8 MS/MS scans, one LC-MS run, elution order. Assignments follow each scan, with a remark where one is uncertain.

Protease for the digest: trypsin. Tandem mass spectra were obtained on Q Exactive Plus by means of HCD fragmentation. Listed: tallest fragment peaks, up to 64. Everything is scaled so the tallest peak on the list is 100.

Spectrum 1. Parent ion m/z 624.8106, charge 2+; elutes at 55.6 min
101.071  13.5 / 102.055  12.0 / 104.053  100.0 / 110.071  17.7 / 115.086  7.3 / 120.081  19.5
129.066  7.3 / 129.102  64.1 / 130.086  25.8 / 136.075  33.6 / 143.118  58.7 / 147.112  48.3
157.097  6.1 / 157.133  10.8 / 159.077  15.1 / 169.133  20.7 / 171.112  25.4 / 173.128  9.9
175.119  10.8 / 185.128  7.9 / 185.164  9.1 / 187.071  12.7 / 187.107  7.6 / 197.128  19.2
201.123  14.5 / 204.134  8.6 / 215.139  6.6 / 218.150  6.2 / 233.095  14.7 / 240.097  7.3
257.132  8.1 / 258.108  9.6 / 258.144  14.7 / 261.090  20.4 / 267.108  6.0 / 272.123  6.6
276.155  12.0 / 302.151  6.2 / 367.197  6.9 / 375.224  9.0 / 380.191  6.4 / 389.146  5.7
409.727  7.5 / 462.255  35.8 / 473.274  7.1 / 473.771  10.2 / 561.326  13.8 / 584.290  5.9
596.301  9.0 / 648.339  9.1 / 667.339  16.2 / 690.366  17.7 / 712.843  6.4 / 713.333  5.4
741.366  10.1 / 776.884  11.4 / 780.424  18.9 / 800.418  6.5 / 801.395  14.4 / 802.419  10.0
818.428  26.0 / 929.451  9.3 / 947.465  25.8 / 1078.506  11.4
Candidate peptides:
1. GLMEQQ(+0.98)VSVEK (high)
Theoretical neutral mass: 1247.6068 Da
Neutral mass: 1247.607 Da
Order not fixed by the main ion series: none
Annotation:
- y1, 147.112
- y2, 276.155
- y3, 375.224
- y4, 462.255
- y5, 561.326
- y6, 690.366
- y7, 818.428
- y8, 947.465
- y9, 1078.506
- y10 2+, 596.301
- b2, 171.112
- b3, 302.151
- y1-H2O, 129.102
- y1-NH3, 130.086
- y2-H2O, 258.144
- y7-H2O, 800.418
- y7-NH3, 801.395
- y8-H2O, 929.451
- a2, 143.118
- internal-VS, 187.107
- internal-ME-CO, 233.095
- internal-EQ-H2O, 240.097
- internal-EQ, 258.108
- internal-ME, 261.090
- internal-MEQ, 389.146
- Q immonium, 101.071
- E immonium, 102.055
- M immonium, 104.053

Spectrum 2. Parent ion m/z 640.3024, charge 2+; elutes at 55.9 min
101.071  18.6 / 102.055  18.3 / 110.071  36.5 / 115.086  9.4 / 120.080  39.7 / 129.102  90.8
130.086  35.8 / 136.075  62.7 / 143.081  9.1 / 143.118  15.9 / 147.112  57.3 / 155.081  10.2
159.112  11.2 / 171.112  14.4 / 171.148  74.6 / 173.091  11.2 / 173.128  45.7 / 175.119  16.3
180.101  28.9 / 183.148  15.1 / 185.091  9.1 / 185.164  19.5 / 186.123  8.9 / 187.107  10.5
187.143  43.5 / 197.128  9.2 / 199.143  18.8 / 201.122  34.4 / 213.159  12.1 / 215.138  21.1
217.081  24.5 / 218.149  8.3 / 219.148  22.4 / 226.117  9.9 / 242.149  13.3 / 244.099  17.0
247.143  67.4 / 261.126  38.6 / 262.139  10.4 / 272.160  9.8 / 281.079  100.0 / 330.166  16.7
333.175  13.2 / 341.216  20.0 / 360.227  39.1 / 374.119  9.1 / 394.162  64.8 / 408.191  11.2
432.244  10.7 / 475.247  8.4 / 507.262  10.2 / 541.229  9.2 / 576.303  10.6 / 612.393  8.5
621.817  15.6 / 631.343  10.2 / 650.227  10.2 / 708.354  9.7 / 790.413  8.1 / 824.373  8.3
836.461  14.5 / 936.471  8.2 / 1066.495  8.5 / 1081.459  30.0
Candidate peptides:
1. VVDQ(+0.98)Q(+0.98)FEVADK (fairly high)
Theoretical neutral mass: 1278.5980 Da
Neutral mass: 1278.590 Da
Order not fixed by the main ion series: D3-Q5, F6-E7
Annotation:
- y1, 147.112
- y2, 262.139
- y3, 333.175
- y4, 432.244
- y6, 708.354
- y9, 1081.459
- b2, 199.143
- y1-H2O, 129.102
- y1-NH3, 130.086
- a2, 171.148
- internal-DQ(+0.98)Q(+0.98), 374.119
- E immonium, 102.055
- F immonium, 120.080

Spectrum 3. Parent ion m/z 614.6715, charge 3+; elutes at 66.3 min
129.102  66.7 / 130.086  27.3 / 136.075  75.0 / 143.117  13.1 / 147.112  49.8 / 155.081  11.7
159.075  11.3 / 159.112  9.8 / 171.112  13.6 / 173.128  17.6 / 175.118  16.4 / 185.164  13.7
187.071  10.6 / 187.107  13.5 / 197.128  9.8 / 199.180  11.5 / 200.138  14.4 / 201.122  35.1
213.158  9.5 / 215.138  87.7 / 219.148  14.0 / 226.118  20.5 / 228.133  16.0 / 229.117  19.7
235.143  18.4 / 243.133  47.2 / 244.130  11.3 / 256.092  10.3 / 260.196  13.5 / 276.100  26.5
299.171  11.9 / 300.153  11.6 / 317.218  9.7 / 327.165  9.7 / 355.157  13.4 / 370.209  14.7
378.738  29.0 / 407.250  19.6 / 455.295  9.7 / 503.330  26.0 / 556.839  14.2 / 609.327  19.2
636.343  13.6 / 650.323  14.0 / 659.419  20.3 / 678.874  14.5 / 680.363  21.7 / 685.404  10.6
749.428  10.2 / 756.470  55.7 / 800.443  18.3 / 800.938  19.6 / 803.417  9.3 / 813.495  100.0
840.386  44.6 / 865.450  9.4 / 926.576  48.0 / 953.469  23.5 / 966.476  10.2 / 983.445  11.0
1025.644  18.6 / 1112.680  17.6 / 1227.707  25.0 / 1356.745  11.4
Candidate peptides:
1. IEGSVEN(+0.98)SVLGPGVTVRK (high)
Theoretical neutral mass: 1840.9894 Da
Neutral mass: 1840.993 Da
Order not fixed by the main ion series: I1-E2, S4-V5, G13-V14, T15-R17
Annotation:
- y1, 147.112
- y4, 503.330
- y6, 659.419
- y7, 756.470
- y7 2+, 378.738
- y8, 813.495
- y8 2+, 407.250
- y9, 926.576
- y10, 1025.644
- y11, 1112.680
- y11 2+, 556.839
- y12, 1227.707
- y13, 1356.745
- y13 2+, 678.874
- y16 2+, 800.443
- b2, 243.133
- b3, 300.153
- y1-H2O, 129.102
- y1-NH3, 130.086
- a2, 215.138
- internal-LG-CO, 143.117
- internal-GP, 155.081
- internal-EG-CO, 159.075
- internal-SV-CO, 159.112
- internal-LG, 171.112
- internal-VT-CO, 173.128
- internal-VL-CO, 185.164
- internal-EG, 187.071
- internal-SV, 187.107
- internal-VT, 201.122
- internal-VL, 213.158
- internal-GSV-H2O, 226.118
- internal-VE, 229.117
- internal-GSV, 244.130
- y16 2+ isotope, 800.938

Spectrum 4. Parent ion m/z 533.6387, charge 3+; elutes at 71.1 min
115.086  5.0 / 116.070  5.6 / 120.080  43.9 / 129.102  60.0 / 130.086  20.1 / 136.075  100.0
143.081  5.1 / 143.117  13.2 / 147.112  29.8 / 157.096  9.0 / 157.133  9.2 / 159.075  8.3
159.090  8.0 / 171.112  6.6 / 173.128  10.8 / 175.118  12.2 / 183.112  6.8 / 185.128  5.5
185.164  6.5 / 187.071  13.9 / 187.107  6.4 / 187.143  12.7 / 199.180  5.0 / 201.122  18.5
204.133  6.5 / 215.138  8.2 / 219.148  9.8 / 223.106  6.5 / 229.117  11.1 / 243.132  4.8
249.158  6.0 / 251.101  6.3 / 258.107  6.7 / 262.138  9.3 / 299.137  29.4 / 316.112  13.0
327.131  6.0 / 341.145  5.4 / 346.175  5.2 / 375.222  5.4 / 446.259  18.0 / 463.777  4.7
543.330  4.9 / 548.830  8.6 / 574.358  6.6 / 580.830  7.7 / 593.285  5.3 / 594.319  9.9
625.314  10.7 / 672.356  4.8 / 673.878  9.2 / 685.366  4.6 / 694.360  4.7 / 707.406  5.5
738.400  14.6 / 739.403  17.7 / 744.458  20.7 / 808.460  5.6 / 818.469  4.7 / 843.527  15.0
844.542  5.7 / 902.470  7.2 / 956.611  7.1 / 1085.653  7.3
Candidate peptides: no reliable match
Neutral mass: 1597.894 Da

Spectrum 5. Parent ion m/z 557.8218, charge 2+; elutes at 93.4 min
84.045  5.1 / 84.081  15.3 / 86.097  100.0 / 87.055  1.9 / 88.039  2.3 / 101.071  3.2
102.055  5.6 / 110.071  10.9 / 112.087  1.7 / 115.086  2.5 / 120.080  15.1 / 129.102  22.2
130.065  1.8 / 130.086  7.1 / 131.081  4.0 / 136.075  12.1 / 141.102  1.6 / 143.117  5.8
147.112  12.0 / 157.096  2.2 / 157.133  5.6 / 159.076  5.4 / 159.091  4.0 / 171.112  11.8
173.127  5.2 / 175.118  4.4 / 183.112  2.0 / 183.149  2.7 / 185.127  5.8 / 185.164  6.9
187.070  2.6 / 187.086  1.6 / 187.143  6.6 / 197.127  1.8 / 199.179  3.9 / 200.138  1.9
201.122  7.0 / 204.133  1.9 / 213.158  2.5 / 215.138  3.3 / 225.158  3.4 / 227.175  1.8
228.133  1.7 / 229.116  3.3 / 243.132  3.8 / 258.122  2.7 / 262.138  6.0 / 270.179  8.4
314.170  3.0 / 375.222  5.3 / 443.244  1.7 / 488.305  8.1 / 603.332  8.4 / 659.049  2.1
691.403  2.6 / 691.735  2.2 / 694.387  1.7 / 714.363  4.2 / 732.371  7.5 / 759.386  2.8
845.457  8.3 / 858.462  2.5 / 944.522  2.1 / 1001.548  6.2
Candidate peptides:
1. IGVIEN(+0.98)LLDK (high)
Theoretical neutral mass: 1113.6281 Da
Neutral mass: 1113.629 Da
Order not fixed by the main ion series: none
Annotation:
- y1, 147.112
- y2, 262.138
- y3, 375.222
- y4, 488.305
- y5, 603.332
- y6, 732.371
- y7, 845.457
- y8, 944.522
- y9, 1001.548
- b2, 171.112
- b3, 270.179
- y1-H2O, 129.102
- y1-NH3, 130.086
- y6-H2O, 714.363
- a2, 143.117
- internal-GV, 157.096
- internal-VI-CO, 185.164
- internal-LL-CO, 199.179
- internal-N(+0.98)L-CO, 201.122
- internal-VI, 213.158
- internal-IE-CO, 215.138
- internal-LL, 227.175
- internal-N(+0.98)L, 229.116
- internal-IE, 243.132
- E-H2O immonium, 84.045
- K-NH3 immonium, 84.081
- L/I immonium, 86.097
- D immonium, 88.039
- E immonium, 102.055

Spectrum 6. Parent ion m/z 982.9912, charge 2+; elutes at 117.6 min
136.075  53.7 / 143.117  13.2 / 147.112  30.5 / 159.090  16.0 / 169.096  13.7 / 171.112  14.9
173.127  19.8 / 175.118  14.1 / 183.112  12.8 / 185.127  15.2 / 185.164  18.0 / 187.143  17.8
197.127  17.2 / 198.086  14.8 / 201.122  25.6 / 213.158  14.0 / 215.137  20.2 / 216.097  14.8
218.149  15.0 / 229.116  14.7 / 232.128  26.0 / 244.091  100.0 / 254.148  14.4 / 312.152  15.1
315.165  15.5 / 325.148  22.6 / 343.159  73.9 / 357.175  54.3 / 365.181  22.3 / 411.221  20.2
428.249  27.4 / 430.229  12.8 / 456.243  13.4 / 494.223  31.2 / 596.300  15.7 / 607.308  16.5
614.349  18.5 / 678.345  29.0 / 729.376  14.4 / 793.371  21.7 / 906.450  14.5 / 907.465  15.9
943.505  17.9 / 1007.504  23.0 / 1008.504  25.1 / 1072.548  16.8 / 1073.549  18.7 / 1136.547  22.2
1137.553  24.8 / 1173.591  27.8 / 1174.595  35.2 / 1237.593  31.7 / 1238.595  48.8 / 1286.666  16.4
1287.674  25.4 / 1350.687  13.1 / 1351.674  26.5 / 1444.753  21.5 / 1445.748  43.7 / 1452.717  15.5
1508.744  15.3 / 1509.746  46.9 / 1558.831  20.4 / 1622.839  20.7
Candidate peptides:
1. VN(+0.98)QIGTLTETLDAIEM(+15.99)AK isolated at M+1 (medium)
Neutral mass: 1963.968 Da (M+1 peak)
Annotation:
- y1, 147.112
- y2, 218.149
- y3, 365.181
- y4, 494.223
- y5, 607.308
- y6, 678.345
- y7, 793.371
- y8, 906.450
- y9, 1007.504
- y10, 1136.547
- y11, 1237.593
- y12, 1350.687
- y14, 1508.744
- b3, 343.159
- b4, 456.243
- y2-NH3, 201.122
- y4-CH4SO, 430.229
- y6-CH4SO, 614.349
- y7-CH4SO, 729.376
- y9-CH4SO, 943.505
- y10-CH4SO, 1072.548
- y11-CH4SO, 1173.591
- y14-CH4SO, 1444.753
- b3-H2O, 325.148
- b6-H2O, 596.300
- a3, 315.165
- a4, 428.249
- internal-N(+0.98)QI, 357.175
- y9 isotope, 1008.504
- y10-CH4SO isotope, 1073.549
- y10 isotope, 1137.553
- y11-CH4SO isotope, 1174.595
- y11 isotope, 1238.595
- y14-CH4SO isotope, 1445.748
- y14 isotope, 1509.746

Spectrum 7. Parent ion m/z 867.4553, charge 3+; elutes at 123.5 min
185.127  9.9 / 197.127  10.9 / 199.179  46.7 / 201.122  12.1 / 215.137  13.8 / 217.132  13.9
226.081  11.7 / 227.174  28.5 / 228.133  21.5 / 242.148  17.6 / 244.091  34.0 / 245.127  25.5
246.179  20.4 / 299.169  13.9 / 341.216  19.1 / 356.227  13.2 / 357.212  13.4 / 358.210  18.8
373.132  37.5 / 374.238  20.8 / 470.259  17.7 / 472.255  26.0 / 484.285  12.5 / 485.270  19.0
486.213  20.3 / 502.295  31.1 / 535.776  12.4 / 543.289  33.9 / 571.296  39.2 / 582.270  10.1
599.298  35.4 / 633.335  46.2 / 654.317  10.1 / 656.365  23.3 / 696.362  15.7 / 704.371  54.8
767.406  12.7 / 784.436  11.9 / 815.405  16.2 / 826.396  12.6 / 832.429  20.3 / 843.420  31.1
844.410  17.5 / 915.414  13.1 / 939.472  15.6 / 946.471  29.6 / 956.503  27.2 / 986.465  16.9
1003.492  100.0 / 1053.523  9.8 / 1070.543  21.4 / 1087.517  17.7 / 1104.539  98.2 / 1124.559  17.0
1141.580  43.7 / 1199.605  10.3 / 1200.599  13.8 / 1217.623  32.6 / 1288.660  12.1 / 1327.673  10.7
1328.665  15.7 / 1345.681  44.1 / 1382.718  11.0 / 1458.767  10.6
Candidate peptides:
1. LLNEEPFINALGALTGNQAMQQVK isolated at M+1 (high)
Theoretical neutral mass: 2598.3476 Da
Neutral mass: 2599.344 Da (M+1 peak)
Order not fixed by the main ion series: P6-F7, V23-K24
Annotation:
- y2, 246.179
- y3, 374.238
- y4, 502.295
- y5, 633.335
- y6, 704.371
- y7, 832.429
- y8, 946.471
- y9, 1003.492
- y10, 1104.539
- y11, 1217.623
- y12, 1288.660
- y13, 1345.681
- y14, 1458.767
- b2, 227.174
- b3, 341.216
- b4, 470.259
- b5, 599.298
- b7, 843.420
- b8, 956.503
- b9, 1070.543
- b10, 1141.580
- b13, 1382.718
- y3-H2O, 356.227
- y3-NH3, 357.212
- y4-H2O, 484.285
- y4-NH3, 485.270
- y7-NH3, 815.405
- y9-NH3, 986.465
- y10-NH3, 1087.517
- y11-H2O, 1199.605
- y11-NH3, 1200.599
- y13-H2O, 1327.673
- y13-NH3, 1328.665
- b5-NH3, 582.270
- b7-NH3, 826.396
- b8-NH3, 939.472
- b9-NH3, 1053.523
- b10-NH3, 1124.559
- a2, 199.179
- internal-AL, 185.127
- internal-LT-H2O, 197.127
- internal-LT, 215.137
- internal-PF-CO, 217.132
- internal-NE-H2O, 226.081
- internal-LN, 228.133
- internal-ALG, 242.148
- internal-NE, 244.091
- internal-PF, 245.127
- internal-INA, 299.169
- internal-PFI, 358.210
- internal-NEE, 373.132
- internal-PFIN, 472.255
- internal-LNEE, 486.213
- internal-PFINA, 543.289

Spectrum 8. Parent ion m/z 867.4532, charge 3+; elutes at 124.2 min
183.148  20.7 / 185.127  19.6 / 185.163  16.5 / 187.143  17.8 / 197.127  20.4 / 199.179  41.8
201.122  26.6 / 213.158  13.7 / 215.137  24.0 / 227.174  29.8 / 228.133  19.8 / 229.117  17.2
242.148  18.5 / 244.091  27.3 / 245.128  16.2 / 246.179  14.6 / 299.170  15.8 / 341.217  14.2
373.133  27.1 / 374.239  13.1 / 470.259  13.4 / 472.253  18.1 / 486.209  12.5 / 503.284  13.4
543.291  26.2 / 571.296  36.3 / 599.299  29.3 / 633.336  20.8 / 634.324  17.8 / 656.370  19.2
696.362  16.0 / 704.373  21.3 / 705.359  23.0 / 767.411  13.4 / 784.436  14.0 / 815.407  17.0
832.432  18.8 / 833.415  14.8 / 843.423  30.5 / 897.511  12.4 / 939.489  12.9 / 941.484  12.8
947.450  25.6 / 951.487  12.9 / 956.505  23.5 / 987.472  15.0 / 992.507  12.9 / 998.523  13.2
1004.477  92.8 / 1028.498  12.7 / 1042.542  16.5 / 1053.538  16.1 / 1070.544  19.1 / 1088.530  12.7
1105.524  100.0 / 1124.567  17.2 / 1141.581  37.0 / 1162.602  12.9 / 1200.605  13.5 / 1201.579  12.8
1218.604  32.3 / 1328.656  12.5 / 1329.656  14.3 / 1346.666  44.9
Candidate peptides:
1. LLNEEPFINALGALTGNQAMQ(+0.98)QVK (low)
2. LLNEEPFINALGALTGN(+0.98)QAMQQVK (very low)
3. LLNEEPFINALGALTGNQ(+0.98)AMQQVK (very low)
Neutral mass: 2599.338 Da
Annotation (best match):
- y2, 246.179
- y3, 374.239
- y4, 503.284
- y5, 634.324
- y6, 705.359
- y7, 833.415
- y8, 947.450
- y9, 1004.477
- y10, 1105.524
- y11, 1218.604
- y13, 1346.666
- b2, 227.174
- b3, 341.217
- b4, 470.259
- b5, 599.299
- b6, 696.362
- b7, 843.423
- b8, 956.505
- b9, 1070.544
- b10, 1141.581
- y11-H2O, 1200.605
- y11-NH3, 1201.579
- y13-H2O, 1328.656
- y13-NH3, 1329.656
- y19-H2O 2+, 992.507
- b8-NH3, 939.489
- b9-NH3, 1053.538
- b10-NH3, 1124.567
- a2, 199.179
- internal-AL, 185.127
- internal-LT-CO, 187.143
- internal-LT-H2O, 197.127
- internal-LT, 215.137
- internal-LN, 228.133
- internal-ALG, 242.148
- internal-NE, 244.091
- internal-PF, 245.128
- internal-INA, 299.170
- internal-NEE, 373.133
- internal-PFIN, 472.253
- internal-PFINA, 543.291
- internal-PFINAL, 656.370